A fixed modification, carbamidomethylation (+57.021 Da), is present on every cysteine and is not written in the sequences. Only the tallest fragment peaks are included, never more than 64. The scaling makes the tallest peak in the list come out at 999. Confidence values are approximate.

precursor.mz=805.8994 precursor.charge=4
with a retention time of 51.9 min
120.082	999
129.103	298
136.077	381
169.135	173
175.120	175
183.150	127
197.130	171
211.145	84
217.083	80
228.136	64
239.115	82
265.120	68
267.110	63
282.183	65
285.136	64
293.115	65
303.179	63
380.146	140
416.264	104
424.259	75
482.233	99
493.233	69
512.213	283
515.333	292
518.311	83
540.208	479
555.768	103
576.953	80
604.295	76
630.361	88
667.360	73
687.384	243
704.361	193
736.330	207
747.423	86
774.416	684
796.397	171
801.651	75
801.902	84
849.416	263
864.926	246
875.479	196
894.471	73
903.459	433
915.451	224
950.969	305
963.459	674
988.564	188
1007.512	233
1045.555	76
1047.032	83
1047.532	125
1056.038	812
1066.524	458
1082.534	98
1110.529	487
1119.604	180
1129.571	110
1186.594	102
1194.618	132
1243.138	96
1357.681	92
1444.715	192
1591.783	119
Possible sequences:
  GSEEHPVINFPLATHFSYKYESGDVLQR (prob. 0.99)
PTMs: none
Formula: C146H214N38O45
Bond coverage: 22 of 27
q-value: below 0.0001
From protein: Single-stranded DNA-binding protein, mitochondrial (LOC113508427, A0A7E5X262)
Residues whose order the peaks leave open: G1-H5, P6-V7
Interpreted peaks: {"y1": 175.120, "y2": 303.179, "y3": 416.264, "y4": 515.333, "y5": 630.361, "y6": 687.384, "y7": 774.416, "y8": 903.459, "y9": 1066.524, "y10": 1194.618, "y11": 1357.681, "y12": 1444.715, "y13": 1591.783, "y13 2+": 796.397, "y14 2+": 864.926, "y14 3+": 576.953, "y15 2+": 915.451, "y16 2+": 950.969, "y17 2+": 1007.512, "y18 2+": 1056.038, "y18 3+": 704.361, "y19 2+": 1129.571, "y20 2+": 1186.594, "y21 2+": 1243.138, "y23 3+": 894.471, "b5": 540.208, "b7": 736.330, "b8": 849.416, "b9": 963.459, "b9 2+": 482.233, "b10": 1110.529, "b10 2+": 555.768, "b11 2+": 604.295, "y18-H2O 2+": 1047.032, "y18-NH3 2+": 1047.532, "a5": 512.213, "a10": 1082.534, "prec-NH3 4+": 801.651, "internal PV-CO": 169.135, "internal PL-CO": 183.150, "internal PV": 197.130, "internal PL": 211.145, "internal SE": 217.083, "internal IN": 228.136, "internal TH": 239.115, "internal YE-CO": 265.120, "internal EH": 267.110, "internal PLA": 282.183, "internal HF": 285.136, "internal YE": 293.115, "internal YES": 380.146, "internal PVIN": 424.259, "internal PLATHF": 667.360, "Imm-F": 120.082, "Imm-Y": 136.077, "prec-NH3 4+ M+1": 801.902}

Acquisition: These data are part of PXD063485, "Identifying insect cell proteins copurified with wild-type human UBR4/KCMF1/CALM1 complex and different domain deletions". Sample: Trichoplusia ni. Complexes overexpressed in High Five cells, purified by HisTrap and size-exclusion chromatography; in-solution urea denaturation, DTT/IAA, digestion with trypsin, LysC or AspN (semi-specific N-terminal search); Orbitrap Exploris 480. Recorded for this sample: strain: High Five cells; material: purified recombinant human UBR4/KCMF1/CALM1 complex with copurified insect proteins; extract: HisTrap affinity and size-exclusion purification. The protease here was trypsin. MS/MS on Orbitrap Exploris 480, fragmentation by HCD.